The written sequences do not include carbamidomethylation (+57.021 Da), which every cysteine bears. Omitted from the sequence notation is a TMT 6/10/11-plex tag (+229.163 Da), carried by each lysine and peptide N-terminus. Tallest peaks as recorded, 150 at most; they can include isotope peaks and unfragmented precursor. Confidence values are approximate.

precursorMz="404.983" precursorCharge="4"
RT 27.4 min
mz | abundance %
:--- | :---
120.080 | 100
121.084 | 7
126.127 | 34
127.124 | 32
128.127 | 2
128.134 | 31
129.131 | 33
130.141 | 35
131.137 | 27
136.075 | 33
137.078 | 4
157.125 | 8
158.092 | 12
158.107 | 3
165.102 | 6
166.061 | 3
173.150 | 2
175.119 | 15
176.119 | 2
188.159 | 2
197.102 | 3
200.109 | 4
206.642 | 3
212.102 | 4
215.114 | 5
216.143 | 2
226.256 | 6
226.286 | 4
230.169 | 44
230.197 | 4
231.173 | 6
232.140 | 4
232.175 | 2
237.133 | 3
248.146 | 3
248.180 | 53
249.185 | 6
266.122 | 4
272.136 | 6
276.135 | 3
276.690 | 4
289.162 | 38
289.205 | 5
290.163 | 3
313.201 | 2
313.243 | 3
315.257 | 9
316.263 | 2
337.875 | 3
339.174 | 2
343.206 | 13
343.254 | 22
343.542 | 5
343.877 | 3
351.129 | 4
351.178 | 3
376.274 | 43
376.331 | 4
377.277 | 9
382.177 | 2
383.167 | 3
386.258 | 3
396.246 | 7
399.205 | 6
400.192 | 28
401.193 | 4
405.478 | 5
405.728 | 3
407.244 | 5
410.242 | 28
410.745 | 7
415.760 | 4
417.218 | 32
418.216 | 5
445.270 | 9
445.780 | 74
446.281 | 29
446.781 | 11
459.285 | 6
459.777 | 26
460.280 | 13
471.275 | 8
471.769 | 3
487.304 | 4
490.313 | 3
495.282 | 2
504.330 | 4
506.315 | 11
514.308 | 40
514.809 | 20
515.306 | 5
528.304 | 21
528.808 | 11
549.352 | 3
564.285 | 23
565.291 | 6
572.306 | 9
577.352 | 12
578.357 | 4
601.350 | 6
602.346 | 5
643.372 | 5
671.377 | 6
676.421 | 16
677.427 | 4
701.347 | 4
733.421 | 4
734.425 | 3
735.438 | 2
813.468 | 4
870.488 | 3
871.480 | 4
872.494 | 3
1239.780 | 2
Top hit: LYAVHQEGNK
How sure: 99%
Calculated mass: 1615.9088 Da; Matched intensity: 34%; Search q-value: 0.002; Protein match: T-complex protein 1 subunit theta (CCT8, P50990); Neutral mass: 1615.903 Da; Order not shown by the fragments: E7-G8
Fragment annotation:
230.169,whole tag
376.274,y1
130.141,reporter
126.127,reporter
136.075,Y immonium
129.131,reporter
127.124,reporter
128.134,reporter
131.137,reporter
343.254,b1
676.421,b4
577.352,b3
506.315,b2
377.277,y1 isotope
315.257,a1
471.275,b6++
231.173,whole tag isotope
407.244,b5++
677.427,b4 isotope
578.357,b3 isotope
813.468,b5
137.078,Y immonium isotope
490.313,y2
549.352,a3
128.127,reporter
316.263,a1 isotope
232.175,whole tag 2nd isotope

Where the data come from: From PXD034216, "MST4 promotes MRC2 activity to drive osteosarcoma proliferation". Sample organism: Homo sapiens. Recorded for this sample: strain: SaOS-2; material: osteosarcoma cells; tmt mix: MST4 overexpression and empty vector control, three replicates each. The protein sample was treated with trypsin for digestion. Instrument: Orbitrap Fusion; fragmentation: HCD.